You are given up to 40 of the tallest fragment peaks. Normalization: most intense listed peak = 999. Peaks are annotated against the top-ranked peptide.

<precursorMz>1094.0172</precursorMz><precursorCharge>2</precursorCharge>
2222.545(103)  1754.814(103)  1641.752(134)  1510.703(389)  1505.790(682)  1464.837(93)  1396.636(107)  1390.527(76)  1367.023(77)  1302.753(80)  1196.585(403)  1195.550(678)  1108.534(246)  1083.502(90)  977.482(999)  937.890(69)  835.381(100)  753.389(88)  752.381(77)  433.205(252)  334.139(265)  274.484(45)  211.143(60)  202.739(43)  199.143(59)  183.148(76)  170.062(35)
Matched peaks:
  334.139 b3+
  433.205 b4+
  977.482 y8+
  1108.534 y9+
  1195.550 y10+
  1510.703 y13+
  1641.752 y14+
  1754.814 y15+
Peptide candidates:
1) ADFVLMDTVSMPEFMANLR: 90%
Theoretical neutral mass: 2186.0210 Da
Precursor mass error: -0.5 ppm
Intensity explained: 56%
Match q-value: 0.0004

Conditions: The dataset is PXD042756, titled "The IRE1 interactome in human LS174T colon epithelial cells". Sample source (organism): Homo sapiens. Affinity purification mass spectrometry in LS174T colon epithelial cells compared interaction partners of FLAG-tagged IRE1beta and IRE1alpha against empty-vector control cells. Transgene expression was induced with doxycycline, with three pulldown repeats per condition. The sample: strain: LS174T; material: colon epithelial cell line. Proteins were subjected to digestion with trypsin. Note that the instrument was Q Exactive. Fragments with a clear isotope pattern were recalculated as singly charged ions.